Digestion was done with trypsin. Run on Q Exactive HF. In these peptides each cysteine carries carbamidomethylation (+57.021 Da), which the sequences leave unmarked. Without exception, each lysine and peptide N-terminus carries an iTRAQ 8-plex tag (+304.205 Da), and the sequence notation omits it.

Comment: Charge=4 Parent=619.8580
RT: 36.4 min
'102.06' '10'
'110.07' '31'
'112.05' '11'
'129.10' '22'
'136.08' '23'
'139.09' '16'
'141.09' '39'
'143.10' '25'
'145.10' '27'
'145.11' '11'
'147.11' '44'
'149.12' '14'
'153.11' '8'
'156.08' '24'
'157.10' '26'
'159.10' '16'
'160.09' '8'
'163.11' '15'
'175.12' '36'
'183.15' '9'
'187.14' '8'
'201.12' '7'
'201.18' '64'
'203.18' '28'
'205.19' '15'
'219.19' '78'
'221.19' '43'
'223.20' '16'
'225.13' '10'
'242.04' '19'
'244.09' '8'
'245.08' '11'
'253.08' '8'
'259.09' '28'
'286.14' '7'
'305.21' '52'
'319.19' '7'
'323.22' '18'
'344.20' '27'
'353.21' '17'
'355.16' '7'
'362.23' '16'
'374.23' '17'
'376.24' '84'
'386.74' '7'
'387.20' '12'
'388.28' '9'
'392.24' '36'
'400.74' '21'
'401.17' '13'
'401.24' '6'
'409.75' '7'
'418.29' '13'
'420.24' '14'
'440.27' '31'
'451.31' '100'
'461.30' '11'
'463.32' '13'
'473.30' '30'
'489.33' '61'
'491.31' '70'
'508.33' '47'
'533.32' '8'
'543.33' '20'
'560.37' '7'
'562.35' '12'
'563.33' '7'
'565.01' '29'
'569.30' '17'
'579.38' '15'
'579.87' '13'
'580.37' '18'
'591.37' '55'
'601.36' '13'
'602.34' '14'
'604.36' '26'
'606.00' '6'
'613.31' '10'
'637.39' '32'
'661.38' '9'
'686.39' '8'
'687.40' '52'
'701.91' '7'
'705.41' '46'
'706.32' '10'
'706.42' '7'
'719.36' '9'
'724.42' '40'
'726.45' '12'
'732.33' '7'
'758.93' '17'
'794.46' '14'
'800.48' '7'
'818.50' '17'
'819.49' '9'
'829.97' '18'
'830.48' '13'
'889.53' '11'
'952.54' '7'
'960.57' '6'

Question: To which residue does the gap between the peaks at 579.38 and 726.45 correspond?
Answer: The residue mass of phenylalanine (F) is 147.07, which matches the gap of 147.07.

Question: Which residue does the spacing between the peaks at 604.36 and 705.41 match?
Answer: The residue matching the gap of 101.05 is threonine (T), residue mass 101.05.

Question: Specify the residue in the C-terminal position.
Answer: Residue: lysine (K).

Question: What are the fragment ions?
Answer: {"y_1 +K": 451.31, "y_2 +Q": 579.38, "y_3 +F": 726.45, "y_4(2+) +K": 579.87, "y_5(2+) +D": 637.39, "y_6(2+) +E": 701.91, "y_7(2+) +N": 758.93, "y_8(2+) +A": 794.46, "y_9(2+) +A": 829.97, "b_1 +G": 362.23, "b_3 +EL": 604.36, "b_4 +T": 705.41, "b_5 +L": 818.50, "b_6 +A": 889.53, "b_7 +A": 960.57, "y_2-17": 562.35, "b_4-18": 687.40, "b_5-18": 800.48, "imm(E)": 102.06, "y_4(2+) 13C": 580.37}

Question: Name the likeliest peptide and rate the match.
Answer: GELTLAANEDKFQK
P(correct): 0.99

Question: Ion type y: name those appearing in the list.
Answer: y1, y2, y3, y4, y5, y6, y7, y8 and y9.

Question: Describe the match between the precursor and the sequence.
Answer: The m/z calculates to 619.8598, so the error is -2.9 ppm.